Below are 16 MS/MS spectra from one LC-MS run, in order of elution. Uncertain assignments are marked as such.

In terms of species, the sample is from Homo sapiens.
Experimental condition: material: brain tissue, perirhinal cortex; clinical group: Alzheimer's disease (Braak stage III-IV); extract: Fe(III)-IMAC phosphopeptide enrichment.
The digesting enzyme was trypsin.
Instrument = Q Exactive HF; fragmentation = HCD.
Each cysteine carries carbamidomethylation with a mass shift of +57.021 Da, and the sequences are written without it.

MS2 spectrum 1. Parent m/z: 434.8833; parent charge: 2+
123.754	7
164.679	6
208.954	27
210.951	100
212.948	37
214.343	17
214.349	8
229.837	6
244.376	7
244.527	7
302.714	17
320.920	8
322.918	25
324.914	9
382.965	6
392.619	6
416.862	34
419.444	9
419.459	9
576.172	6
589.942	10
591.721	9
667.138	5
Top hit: no peptide assigned

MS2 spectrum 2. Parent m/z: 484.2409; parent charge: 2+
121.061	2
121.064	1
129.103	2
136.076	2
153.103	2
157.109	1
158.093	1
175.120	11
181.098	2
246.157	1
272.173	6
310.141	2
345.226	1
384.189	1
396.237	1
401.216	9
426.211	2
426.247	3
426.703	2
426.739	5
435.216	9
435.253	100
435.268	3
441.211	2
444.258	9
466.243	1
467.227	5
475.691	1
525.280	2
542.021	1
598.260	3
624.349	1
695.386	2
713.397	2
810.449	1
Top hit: RAVS(ph)EVAR
P(correct): 0.90
Modified residues: phosphorylation on S4
Explained intensity: 62%
Order not fixed by the main ion series: R1-E5
Marked peaks: 157.109 (y1-H2O), 158.093 (y1-NH3), 175.120 (y1), 246.157 (y2), 345.226 (y3), 396.237 (b4-H3PO4), 435.253 (precursor-H3PO4^2), 525.280 (b5-H3PO4), 624.349 (b6-H3PO4), 695.386 (b7-H3PO4), 713.397 (y7-H3PO4)

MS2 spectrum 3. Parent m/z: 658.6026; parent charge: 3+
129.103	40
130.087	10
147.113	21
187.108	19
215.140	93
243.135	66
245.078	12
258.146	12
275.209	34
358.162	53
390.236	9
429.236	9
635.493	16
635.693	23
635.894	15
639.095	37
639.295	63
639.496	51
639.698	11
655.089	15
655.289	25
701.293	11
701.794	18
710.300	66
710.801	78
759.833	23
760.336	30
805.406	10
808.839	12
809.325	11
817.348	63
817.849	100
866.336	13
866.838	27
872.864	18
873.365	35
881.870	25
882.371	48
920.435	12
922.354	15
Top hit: not identified

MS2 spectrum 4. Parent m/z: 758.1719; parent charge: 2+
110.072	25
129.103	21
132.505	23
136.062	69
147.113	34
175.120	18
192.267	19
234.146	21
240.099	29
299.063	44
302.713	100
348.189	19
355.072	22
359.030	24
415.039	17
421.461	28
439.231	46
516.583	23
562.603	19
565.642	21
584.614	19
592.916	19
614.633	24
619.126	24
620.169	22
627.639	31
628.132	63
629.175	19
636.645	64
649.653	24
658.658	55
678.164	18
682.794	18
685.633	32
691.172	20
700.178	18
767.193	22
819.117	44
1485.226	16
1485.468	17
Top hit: no reliable match

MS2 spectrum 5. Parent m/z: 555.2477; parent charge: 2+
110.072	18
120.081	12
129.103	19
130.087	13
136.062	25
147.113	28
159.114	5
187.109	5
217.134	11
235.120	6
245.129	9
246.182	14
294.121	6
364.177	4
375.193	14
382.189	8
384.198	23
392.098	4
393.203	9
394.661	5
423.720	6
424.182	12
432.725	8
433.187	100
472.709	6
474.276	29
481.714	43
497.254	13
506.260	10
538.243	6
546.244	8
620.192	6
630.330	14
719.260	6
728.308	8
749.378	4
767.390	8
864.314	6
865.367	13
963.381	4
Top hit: FPHSS(ph)PMVK
P(correct): 0.70
Other contenders: FPHS(ph)SPMVK - 0.30
Localization is not certain.
Taxon: Homo sapiens
Marked peaks (first sequence): 110.072 (H immonium), 120.081 (F immonium), 129.103 (y1-H2O), 130.087 (y1-NH3), 147.113 (y1), 217.134 (a2), 235.120 (int PH), 245.129 (b2), 246.182 (y2), 364.177 (b3-H2O), 382.189 (b3), 384.198 (y7-H3PO4^2), 392.098 (int HSS(ph)), 424.182 (y7-H2O^2), 432.725 (y8-H3PO4^2), 433.187 (y7^2), 472.709 (y8-H2O^2), 474.276 (y4), 481.714 (y8^2), 506.260 (precursor-H3PO4^2), 538.243 (b5-H3PO4), 546.244 (precursor-H2O^2), 630.330 (y6-H3PO4), 728.308 (y6), 767.390 (y7-H3PO4), 864.314 (b7), 865.367 (y7), 963.381 (b8)

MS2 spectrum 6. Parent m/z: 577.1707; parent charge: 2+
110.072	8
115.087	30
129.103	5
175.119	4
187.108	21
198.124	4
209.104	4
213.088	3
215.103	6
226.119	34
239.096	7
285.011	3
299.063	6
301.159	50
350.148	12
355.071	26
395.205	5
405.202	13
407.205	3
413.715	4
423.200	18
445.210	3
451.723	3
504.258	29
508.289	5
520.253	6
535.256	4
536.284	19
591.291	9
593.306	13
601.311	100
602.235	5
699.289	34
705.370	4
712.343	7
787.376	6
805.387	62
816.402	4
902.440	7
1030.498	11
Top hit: unknown

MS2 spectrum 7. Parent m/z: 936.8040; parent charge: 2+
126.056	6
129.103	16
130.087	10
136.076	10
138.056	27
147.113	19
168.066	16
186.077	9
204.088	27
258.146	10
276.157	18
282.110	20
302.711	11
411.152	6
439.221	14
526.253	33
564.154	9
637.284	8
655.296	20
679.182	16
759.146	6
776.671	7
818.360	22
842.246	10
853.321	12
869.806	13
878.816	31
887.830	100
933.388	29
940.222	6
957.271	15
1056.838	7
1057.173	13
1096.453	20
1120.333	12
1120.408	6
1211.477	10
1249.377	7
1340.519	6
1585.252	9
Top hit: none found

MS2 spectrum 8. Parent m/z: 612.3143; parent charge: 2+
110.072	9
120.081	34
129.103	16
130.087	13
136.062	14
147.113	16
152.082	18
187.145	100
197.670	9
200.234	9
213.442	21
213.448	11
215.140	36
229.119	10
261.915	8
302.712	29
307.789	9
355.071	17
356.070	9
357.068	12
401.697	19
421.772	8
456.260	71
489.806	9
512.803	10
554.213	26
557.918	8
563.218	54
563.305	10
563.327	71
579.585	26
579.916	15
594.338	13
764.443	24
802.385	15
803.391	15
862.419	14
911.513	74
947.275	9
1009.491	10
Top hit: unknown

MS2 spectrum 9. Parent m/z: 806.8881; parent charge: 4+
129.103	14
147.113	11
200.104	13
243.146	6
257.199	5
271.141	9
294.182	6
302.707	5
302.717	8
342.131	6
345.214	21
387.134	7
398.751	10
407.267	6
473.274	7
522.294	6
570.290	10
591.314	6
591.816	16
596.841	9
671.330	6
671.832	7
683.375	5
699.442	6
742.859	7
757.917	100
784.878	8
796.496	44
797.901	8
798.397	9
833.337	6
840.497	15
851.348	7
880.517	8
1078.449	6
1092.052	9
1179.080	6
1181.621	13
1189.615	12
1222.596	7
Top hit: GAAAADLLSSSPESQHGGTQS(ph)PGGGQPLLQPTK
P(correct): 0.55
Other contenders: GAAAADLLSSS(ph)PESQHGGTQSPGGGQPLLQPTK - 0.15; GAAAADLLSSSPES(ph)QHGGTQSPGGGQPLLQPTK - 0.10; GAAAADLLSSSPESQHGGT(ph)QSPGGGQPLLQPTK - 0.05
Localization is not certain.
Taxon: Homo sapiens
Marked peaks (first sequence): 129.103 (y1-H2O), 147.113 (y1), 200.104 (b3), 243.146 (a4), 271.141 (b4), 345.214 (y3), 398.751 (y7^2), 473.274 (y4), 570.290 (b7), 596.841 (y12^2), 671.330 (y13-H2O^2), 671.832 (y13-NH3^2), 683.375 (b8), 699.442 (y6), 796.496 (y7), 1092.052 (y22-H3PO4^2), 1179.080 (y24-H3PO4^2), 1222.596 (y25-H3PO4^2)

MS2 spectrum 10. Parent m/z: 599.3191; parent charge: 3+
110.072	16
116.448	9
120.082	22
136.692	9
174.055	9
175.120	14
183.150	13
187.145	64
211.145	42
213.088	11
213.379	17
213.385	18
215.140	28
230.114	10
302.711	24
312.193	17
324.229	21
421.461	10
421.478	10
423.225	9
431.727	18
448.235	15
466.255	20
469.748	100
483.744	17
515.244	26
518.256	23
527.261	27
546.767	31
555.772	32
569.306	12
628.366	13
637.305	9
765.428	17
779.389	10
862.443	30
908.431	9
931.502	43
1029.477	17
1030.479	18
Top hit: unidentified

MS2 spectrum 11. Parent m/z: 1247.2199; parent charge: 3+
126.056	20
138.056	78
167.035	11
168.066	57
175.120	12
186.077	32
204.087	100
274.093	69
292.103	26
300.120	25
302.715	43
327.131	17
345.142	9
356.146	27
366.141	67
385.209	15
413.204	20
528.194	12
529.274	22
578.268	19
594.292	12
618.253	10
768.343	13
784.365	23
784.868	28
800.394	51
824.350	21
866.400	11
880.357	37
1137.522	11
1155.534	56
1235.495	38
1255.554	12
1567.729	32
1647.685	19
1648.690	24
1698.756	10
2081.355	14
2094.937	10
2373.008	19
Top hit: ESQPS(ph)PPAQEAGYSTLAQSYPSDLPEEPSSPQER
P(correct): 0.30
Other contenders: ESQPSPPAQEAGYSTLAQSY(ph)PSDLPEEPSSPQER - 0.10; ESQPSPPAQEAGY(ph)STLAQSYPSDLPEEPSSPQER - 0.10
Localization is not certain.
Marked peaks (first sequence): 175.120 (y1), 300.120 (int PSD), 327.131 (b3-H2O), 345.142 (b3), 356.146 (int PEE), 413.204 (int PSDL), 529.274 (y4), 578.268 (y10^2), 594.292 (int PPAQEA), 784.365 (y14^2), 784.868 (y14^2+i), 800.394 (y7), 1137.522 (y10-H2O), 1155.534 (y10), 1567.729 (y14)

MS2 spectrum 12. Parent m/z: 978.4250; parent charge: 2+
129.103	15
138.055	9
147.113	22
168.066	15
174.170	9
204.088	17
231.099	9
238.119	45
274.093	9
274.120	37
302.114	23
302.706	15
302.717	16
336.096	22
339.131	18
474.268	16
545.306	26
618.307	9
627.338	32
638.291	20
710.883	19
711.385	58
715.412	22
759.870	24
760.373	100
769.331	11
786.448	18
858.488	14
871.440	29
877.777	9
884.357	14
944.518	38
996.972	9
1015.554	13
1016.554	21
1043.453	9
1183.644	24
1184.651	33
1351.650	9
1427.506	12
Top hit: unidentified

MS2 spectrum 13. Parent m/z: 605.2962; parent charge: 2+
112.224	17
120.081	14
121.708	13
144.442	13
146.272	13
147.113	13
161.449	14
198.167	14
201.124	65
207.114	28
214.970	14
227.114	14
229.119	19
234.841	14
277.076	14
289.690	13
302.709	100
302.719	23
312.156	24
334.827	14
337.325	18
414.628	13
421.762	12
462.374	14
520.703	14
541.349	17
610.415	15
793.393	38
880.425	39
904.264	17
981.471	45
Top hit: DLTSWVTEMK
P(correct): 0.85
Modified residues: none
Explained intensity: 35%
Taxon: Homo sapiens
Order not fixed by the main ion series: D1-L2, W5-M9
Marked peaks: 147.113 (y1), 201.124 (a2), 229.119 (b2), 312.156 (b3-H2O), 793.393 (y6), 880.425 (y7), 981.471 (y8)

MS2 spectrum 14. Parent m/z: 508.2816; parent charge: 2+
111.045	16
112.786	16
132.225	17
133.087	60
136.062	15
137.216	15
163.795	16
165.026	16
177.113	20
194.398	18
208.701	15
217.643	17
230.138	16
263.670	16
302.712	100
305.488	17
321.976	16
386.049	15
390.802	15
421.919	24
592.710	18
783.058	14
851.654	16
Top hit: unassigned

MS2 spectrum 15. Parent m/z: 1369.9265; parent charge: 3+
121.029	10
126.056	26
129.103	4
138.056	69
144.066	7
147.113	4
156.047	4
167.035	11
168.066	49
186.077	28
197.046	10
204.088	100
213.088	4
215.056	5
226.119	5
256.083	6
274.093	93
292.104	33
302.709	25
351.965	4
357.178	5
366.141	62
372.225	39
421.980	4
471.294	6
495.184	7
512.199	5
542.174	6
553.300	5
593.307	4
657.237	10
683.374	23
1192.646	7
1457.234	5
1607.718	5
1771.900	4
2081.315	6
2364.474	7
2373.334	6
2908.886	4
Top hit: VEQPVPDHSELVEDSS(ph)PDSEPVDLFSDDS(ph)IPDVPQK
P(correct): 0.15
Other contenders: VEQPVPDHS(ph)ELVEDSSPDSEPVDLFSDDS(ph)IPDVPQK - 0.05; VEQPVPDHSELVEDSS(ph)PDSEPVDLFS(ph)DDSIPDVPQK - 0.05; VEQPVPDHSELVEDSSPDS(ph)EPVDLFSDDS(ph)IPDVPQK - 0.05
Localization is not certain.
Marked peaks (first sequence): 129.103 (y1-H2O), 147.113 (y1), 357.178 (b3), 372.225 (y3), 471.294 (y4), 553.300 (b5), 683.374 (y6)

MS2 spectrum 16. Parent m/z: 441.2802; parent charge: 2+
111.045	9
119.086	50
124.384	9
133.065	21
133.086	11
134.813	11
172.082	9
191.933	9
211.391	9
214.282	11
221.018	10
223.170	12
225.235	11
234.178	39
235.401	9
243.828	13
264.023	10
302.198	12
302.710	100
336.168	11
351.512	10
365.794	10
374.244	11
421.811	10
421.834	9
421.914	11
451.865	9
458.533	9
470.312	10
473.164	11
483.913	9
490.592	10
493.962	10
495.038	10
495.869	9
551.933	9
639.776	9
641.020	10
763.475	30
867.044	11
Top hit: unidentified